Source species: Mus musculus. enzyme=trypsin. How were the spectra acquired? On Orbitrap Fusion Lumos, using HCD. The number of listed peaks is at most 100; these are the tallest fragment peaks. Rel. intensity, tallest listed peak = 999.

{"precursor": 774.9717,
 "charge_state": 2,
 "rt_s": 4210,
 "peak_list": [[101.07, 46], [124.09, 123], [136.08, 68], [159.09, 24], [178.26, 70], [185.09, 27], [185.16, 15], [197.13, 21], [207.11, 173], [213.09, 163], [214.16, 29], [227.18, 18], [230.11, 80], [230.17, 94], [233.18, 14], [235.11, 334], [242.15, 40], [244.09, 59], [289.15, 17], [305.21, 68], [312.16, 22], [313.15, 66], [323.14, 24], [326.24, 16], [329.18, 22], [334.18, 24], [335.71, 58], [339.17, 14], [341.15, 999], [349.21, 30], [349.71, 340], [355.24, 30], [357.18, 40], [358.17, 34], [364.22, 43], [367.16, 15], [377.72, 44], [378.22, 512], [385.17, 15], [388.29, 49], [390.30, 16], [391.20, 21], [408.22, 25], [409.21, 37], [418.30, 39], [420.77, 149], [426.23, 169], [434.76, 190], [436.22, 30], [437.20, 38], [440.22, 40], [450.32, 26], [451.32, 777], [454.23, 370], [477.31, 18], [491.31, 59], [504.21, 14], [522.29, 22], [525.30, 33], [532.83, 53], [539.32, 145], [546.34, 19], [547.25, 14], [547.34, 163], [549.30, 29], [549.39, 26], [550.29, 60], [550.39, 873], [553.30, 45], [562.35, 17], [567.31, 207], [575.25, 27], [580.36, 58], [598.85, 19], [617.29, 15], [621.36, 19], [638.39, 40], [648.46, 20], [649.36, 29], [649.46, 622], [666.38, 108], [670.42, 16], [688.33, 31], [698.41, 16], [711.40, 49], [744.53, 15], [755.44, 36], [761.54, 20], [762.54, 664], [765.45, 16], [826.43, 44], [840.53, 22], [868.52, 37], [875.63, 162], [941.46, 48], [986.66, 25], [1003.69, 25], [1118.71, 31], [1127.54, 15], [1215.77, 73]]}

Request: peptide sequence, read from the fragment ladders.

With a charge of 2+, the precursor at m/z 774.9717 amounts to 1547.929 Da as a neutral molecule.

y ladder, read from the C-terminal end, beginning with water plus a proton (19.018):
y1 451.32: +432.30 = K(+304.21)
y2 550.39: +99.07 = V
y3 649.46: +99.07 = V
y4 762.54: +113.08 = L/I
y5 875.63: +113.09 = L/I
y6 1003.69: +128.06 = Q
y7 1118.71: +115.02 = D
y8 1215.77: +97.06 = P
Step from the last y ion to MH+: 333.17 = tentatively F + W, order unknown

Reading from the N-terminal end, the b series starts at a proton (1.007):
b2 235.11: +234.10 = tentatively A + Y, or F + S, or H + P, order unknown
b3 334.18: +99.07 = V

Partial sequence: <gap 234.10>VPDQLLVVK[TMTpro]. Each L may be isoleucine.

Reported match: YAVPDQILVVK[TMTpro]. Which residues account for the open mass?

YA weighs 234.100, for the gap of 234.10.
Calculated mass 1547.925 Da; observed 1547.929 Da.

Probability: 99%
Peaks accounted for: [(101.07, "imm Q"), (136.08, "imm Y"), (207.11, "a2"), (235.11, "b2"), (305.21, "cleaved tag"), (312.16, "VPD internal"), (326.24, "ILV internal"), (334.18, "b3"), (341.15, "PDQ internal"), (355.24, "QIL internal"), (357.18, "DQI internal"), (440.22, "VPDQ internal"), (451.32, "y1"), (454.23, "PDQI internal"), (550.39, "y2"), (567.31, "PDQIL internal"), (649.46, "y3"), (666.38, "PDQILV internal"), (744.53, "y4-H2O"), (762.54, "y4"), (875.63, "y5"), (986.66, "y6-NH3"), (1003.69, "y6"), (1118.71, "y7"), (1215.77, "y8")]